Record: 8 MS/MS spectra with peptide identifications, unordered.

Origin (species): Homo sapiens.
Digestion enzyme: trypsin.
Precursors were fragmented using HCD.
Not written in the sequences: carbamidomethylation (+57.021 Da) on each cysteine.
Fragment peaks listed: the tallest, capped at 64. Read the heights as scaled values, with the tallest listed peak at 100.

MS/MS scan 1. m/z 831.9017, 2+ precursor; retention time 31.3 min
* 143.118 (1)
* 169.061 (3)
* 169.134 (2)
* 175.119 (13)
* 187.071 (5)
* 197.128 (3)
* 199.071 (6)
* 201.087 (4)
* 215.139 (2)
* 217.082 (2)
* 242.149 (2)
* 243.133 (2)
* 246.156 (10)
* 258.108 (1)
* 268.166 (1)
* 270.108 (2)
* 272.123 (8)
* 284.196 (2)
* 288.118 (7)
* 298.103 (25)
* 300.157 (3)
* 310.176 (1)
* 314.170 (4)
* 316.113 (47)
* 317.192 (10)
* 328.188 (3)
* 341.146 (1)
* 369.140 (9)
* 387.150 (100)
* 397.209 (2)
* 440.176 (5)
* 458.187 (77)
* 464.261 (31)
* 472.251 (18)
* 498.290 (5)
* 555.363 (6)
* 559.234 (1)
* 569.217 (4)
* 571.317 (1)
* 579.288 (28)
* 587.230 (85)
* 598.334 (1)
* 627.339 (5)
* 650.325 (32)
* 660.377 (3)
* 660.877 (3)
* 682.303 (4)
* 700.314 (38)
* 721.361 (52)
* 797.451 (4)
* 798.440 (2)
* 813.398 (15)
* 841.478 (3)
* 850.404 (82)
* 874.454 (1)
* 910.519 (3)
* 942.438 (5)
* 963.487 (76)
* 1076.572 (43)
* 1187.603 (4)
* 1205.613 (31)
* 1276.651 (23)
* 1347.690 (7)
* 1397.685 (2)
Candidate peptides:
* (carb)-GSEAAQLLEAADFAAR	fairly high
Backbone bonds with an ion: 10 of 15
Ions assigned: int(EAAD) = 387.15 | y8 = 850.40 | y9 = 963.49 | y7 = 721.36 | y10 = 1076.57 | y6 = 650.33 | y4 = 464.26 | y5 = 579.29 | y1 = 175.12 | y2 = 246.16 | y3 = 317.19 | int(EAA) = 272.12 | int(SEA) = 288.12 | int(SE-H2O) = 199.07 | int(AD) = 187.07 | int(LEA) = 314.17 | y11-NH3 = 1187.60 | int(EA) = 201.09 | int(QL) = 242.15 | int(SE) = 217.08 | int(LE) = 243.13 | int(SEA-H2O) = 270.11 | int(LE-CO) = 215.14 | int(AAD) = 258.11

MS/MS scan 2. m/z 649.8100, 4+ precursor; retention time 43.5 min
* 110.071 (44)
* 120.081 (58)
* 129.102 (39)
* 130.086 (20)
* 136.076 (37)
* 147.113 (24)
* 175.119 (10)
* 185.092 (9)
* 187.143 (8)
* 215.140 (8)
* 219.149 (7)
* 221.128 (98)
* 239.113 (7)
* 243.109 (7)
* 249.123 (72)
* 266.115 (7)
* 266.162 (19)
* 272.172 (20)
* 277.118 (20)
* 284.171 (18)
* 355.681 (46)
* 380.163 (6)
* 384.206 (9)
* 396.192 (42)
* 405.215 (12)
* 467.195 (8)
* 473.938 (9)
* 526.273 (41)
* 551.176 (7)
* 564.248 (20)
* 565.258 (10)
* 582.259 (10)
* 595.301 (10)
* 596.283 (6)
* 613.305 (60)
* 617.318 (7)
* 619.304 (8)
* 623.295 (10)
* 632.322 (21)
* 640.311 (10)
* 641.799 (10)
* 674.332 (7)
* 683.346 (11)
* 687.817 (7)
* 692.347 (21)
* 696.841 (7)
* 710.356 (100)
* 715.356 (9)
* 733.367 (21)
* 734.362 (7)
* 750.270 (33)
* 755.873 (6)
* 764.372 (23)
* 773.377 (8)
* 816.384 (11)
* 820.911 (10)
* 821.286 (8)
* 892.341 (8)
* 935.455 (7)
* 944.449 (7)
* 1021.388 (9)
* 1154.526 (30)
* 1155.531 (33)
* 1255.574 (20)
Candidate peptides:
* TFFVHTPNRTYYLMDPSGNAHK	fairly high
Backbone bonds with an ion: 12 of 21
Ions assigned: y7 = 710.36 | a2 = 221.13 | b2 = 249.12 | y6 = 613.31 | imm. F = 120.08 | y7++ = 355.68 | imm. H = 110.07 | b3 = 396.19 | y5 = 526.27 | y1-H2O = 129.10 | imm. Y = 136.08 | y1 = 147.11 | b12++ = 764.37 | b6 = 733.37 | b5 = 632.32 | y7-H2O = 692.35 | int(PSGNAH) = 564.25 | y1-NH3 = 130.09 | y2-H2O = 266.16 | y2 = 284.17 | y6-H2O = 595.30 | b13++ = 820.91 | int(PS) = 185.09 | b6-H2O = 715.36 | y19+++ = 734.36 | b11-NH3++ = 674.33 | int(HT) = 239.11 | int(GNA) = 243.11 | b8 = 944.45 | y6-NH3 = 596.28

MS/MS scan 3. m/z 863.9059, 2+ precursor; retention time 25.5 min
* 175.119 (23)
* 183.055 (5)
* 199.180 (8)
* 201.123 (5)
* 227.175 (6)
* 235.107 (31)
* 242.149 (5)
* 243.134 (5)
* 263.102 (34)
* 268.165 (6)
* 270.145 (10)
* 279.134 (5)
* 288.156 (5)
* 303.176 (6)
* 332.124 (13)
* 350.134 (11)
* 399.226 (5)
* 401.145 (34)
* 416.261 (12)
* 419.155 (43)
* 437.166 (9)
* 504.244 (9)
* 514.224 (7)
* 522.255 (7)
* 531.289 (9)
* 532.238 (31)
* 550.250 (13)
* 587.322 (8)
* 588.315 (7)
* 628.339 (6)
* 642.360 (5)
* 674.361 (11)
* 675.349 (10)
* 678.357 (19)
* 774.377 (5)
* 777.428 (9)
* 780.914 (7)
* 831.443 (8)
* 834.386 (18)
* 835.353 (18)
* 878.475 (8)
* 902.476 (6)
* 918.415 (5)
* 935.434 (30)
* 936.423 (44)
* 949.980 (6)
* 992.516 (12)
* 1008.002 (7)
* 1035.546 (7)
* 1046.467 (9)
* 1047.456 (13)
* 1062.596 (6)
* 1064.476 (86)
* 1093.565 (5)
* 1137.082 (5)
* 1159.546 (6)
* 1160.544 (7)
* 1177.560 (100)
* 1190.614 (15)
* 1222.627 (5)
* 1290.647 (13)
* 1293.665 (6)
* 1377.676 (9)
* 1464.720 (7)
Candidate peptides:
* DFSSIIQ(deam)TCSGNIQR	fairly high
* DFSSIIQTCSGN(deam)IQR	very low
Localization is not certain.
Backbone bonds with an ion: 12 of 14
Ions assigned, assuming the first: y10 = 1177.56 | y9 = 1064.48 | b4-H2O = 419.16 | b2 = 263.10 | b5-H2O = 532.24 | a2 = 235.11 | y8 = 935.43 | y1 = 175.12 | y7 = 834.39 | b3-H2O = 332.12 | y11 = 1290.65 | y9-NH3 = 1047.46 | b5 = 550.25 | y3 = 416.26 | y6 = 674.36 | b3 = 350.13 | int(SSI-H2O) = 270.15 | y9-H2O = 1046.47 | y12 = 1377.68 | b4 = 437.17 | int(II-CO) = 199.18 | y5 = 587.32 | y10-NH3 = 1160.54 | a5 = 522.26 | y13 = 1464.72 | y2 = 303.18 | y10-H2O = 1159.55 | int(II) = 227.18 | int(SI) = 201.12 | int(IQ) = 242.15 | y8-NH3 = 918.42 | int(IQ(deam)) = 243.13 | int(SSI) = 288.16

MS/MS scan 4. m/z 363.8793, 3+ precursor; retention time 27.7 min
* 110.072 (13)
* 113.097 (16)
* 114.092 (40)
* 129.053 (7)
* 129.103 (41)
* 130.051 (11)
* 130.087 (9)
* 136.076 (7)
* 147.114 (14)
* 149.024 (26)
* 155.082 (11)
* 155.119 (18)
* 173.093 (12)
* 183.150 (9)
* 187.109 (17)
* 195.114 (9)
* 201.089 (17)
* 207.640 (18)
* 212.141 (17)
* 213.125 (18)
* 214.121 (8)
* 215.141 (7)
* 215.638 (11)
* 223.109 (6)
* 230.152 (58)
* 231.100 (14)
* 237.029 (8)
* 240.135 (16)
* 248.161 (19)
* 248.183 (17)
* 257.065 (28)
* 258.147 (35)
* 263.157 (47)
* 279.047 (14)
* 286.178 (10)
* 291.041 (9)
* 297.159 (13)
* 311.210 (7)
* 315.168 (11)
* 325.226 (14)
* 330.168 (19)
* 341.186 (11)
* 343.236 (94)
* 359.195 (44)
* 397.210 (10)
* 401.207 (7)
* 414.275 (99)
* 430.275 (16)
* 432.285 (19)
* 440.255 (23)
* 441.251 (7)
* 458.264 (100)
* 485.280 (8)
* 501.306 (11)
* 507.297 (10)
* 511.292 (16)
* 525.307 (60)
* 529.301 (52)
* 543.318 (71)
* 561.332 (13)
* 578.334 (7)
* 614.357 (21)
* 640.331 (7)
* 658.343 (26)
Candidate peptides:
* KTEVAEALTK	high
Backbone bonds with an ion: 7 of 9
Ions assigned: b4 = 458.26 | y4-H2O = 414.28 | y3-H2O = 343.24 | y5-H2O = 543.32 | b2 = 230.15 | b5 = 529.30 | b3 = 359.20 | y1-H2O = 129.10 | b6 = 658.34 | b4-H2O = 440.26 | y6-H2O = 614.36 | y4 = 432.29 | y2 = 248.16 | int(TEV) = 330.17 | b2-NH3 = 213.13 | y4-H2O++ = 207.64 | int(AE) = 201.09 | b2-H2O = 212.14 | b5-H2O = 511.29 | y1 = 147.11 | int(TE) = 231.10 | y5 = 561.33 | int(AE-CO) = 173.09 | a5 = 501.31 | b3-H2O = 341.19 | int(ALT) = 286.18 | y1-NH3 = 130.09 | int(TEVA) = 401.21 | int(LT) = 215.14 | b6-H2O = 640.33

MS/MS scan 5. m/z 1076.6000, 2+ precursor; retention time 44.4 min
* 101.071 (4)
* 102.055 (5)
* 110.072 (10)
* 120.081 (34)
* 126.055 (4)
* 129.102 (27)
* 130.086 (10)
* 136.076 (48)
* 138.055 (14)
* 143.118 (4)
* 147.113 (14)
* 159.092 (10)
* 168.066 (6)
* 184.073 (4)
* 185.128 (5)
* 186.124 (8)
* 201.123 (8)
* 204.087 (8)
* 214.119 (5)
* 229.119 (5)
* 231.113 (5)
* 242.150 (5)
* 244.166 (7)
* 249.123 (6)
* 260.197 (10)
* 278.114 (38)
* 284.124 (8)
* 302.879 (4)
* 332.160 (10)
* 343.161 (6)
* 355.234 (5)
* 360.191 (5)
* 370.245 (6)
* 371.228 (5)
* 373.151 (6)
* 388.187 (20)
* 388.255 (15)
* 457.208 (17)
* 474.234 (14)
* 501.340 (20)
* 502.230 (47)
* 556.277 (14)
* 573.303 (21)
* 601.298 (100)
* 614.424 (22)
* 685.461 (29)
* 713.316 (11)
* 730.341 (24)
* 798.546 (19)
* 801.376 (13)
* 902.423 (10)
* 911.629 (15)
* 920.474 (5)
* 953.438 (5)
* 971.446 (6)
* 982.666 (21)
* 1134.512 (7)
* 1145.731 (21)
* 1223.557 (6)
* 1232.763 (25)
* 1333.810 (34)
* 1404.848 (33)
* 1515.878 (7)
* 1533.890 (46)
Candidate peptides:
* Q(deam)LYNVEATSYALLALLQLK	fairly high
* QLYN(deam)VEATSYALLALLQLK	very low
Localization is not certain.
Backbone bonds with an ion: 14 of 18
Ions assigned, assuming the first: b5-H2O = 601.30 | imm. Y = 136.08 | b4-H2O = 502.23 | y14 = 1533.89 | int(YN) = 278.11 | y12 = 1333.81 | y13 = 1404.85 | y6 = 685.46 | y1-H2O = 129.10 | y11 = 1232.76 | b6-H2O = 730.34 | y5 = 614.42 | y9 = 982.67 | y10 = 1145.73 | y4 = 501.34 | b3-H2O = 388.19 | y7 = 798.55 | y3 = 388.26 | y8 = 911.63 | y1 = 147.11 | b7-H2O = 801.38 | b8-H2O = 902.42 | y2 = 260.20 | y1-NH3 = 130.09 | int(NV-CO) = 186.12 | int(VE-CO) = 201.12 | y14-H2O = 1515.88 | y3-H2O = 370.25 | int(NVE) = 343.16 | b11-H2O = 1223.56 | int(NV) = 214.12 | y3-NH3 = 371.23 | int(AL) = 185.13 | int(VE) = 229.12 | a1 = 102.06 | int(LQ) = 242.15 | int(LLQ) = 355.23 | imm. Q = 101.07

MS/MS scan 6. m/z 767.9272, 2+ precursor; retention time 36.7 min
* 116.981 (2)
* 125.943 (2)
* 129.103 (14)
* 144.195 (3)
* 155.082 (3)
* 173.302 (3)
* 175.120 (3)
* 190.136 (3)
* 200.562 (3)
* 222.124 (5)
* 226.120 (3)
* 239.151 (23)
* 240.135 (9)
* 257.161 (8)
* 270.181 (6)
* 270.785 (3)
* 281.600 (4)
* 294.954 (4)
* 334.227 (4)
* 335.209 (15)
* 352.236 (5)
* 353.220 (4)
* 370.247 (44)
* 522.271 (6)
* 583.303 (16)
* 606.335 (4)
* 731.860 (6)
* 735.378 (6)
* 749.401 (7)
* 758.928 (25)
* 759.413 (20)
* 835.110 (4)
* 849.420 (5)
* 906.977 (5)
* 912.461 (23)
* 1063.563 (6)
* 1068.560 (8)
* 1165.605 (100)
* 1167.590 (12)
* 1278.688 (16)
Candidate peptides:
* QKLPGVYVQPSYR	high
Backbone bonds with an ion: 7 of 12
Ions assigned: y10 = 1165.61 | b3 = 370.25 | precursor-H2O++ = 758.93 | b2-H2O = 239.15 | y7 = 912.46 | precursor-NH3++ = 759.41 | y10++ = 583.30 | y11 = 1278.69 | b2-NH3 = 240.14 | y9 = 1068.56 | b2 = 257.16 | y6 = 749.40 | y4 = 522.27 | b3-H2O = 352.24 | b3-NH3 = 353.22 | y1 = 175.12 | int(QP) = 226.12 | int(PG) = 155.08

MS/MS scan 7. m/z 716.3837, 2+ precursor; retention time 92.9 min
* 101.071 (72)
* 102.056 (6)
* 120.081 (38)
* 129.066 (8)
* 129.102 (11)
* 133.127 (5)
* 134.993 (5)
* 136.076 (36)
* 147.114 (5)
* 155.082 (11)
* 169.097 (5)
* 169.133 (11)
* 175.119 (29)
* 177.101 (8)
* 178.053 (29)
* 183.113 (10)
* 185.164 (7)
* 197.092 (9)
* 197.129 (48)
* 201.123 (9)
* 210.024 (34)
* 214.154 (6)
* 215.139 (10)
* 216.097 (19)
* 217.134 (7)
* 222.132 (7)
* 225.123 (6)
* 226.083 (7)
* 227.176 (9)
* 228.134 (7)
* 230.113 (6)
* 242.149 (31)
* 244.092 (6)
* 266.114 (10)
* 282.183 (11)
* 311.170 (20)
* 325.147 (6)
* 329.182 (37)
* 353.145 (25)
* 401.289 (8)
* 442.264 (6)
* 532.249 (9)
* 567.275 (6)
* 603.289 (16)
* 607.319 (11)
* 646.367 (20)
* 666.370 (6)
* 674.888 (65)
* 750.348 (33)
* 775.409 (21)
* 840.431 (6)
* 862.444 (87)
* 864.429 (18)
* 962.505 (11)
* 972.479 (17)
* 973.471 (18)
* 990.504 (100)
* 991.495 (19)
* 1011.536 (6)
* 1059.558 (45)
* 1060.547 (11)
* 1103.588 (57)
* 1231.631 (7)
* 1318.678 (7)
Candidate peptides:
* LSQLQSENMLLR	high
Backbone bonds with an ion: 9 of 11
Ions assigned: y8 = 990.50 | y7 = 862.44 | imm. Q = 101.07 | y9 = 1103.59 | b3 = 329.18 | y1 = 175.12 | y6 = 775.41 | b3-H2O = 311.17 | y5 = 646.37 | y8-NH3 = 973.47 | y10-H2O++ = 607.32 | b2-H2O = 183.11 | b2 = 201.12 | y3 = 401.29 | y11 = 1318.68 | y10 = 1231.63 | imm. E = 102.06 | b4 = 442.26

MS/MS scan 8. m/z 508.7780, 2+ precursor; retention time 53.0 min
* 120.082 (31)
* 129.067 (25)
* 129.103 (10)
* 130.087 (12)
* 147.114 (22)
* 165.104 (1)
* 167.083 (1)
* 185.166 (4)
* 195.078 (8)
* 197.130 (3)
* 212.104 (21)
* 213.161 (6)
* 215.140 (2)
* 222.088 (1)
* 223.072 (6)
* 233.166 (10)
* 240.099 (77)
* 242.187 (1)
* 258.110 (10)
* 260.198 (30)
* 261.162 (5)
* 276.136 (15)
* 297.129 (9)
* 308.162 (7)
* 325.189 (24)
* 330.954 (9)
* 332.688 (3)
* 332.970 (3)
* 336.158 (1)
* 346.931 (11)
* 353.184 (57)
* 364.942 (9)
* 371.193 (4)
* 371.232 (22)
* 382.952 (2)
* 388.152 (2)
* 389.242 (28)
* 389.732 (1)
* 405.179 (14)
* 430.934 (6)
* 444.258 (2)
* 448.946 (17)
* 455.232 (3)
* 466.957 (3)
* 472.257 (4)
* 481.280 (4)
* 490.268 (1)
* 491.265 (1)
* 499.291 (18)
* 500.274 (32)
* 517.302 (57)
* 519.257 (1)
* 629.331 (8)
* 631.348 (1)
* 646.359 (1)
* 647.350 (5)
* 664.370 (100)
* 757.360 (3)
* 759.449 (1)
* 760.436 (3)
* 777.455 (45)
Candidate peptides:
* (pyro)-QQLFQELK	high
Backbone bonds with an ion: 6 of 7
Ions assigned: y5 = 664.37 | b2 = 240.10 | y4 = 517.30 | b3 = 353.18 | y6 = 777.46 | y4-NH3 = 500.27 | imm. F = 120.08 | y2 = 260.20 | y3 = 389.24 | a3 = 325.19 | y3-H2O = 371.23 | y1 = 147.11 | a2 = 212.10 | y4-H2O = 499.29 | int(FQ) = 276.14 | int(FQE) = 405.18 | y1-NH3 = 130.09 | int(LF-CO) = 233.17 | int(QE) = 258.11 | y1-H2O = 129.10 | b2-NH3 = 223.07 | y5-NH3 = 647.35 | int(LF) = 261.16 | int(QEL) = 371.19 | b6 = 757.36 | y6-NH3 = 760.44 | y5++ = 332.69 | y7-H2O++ = 444.26 | y2-H2O = 242.19 | y5-H2O = 646.36 | b2-H2O = 222.09 | b3-NH3 = 336.16 | y6-H2O = 759.45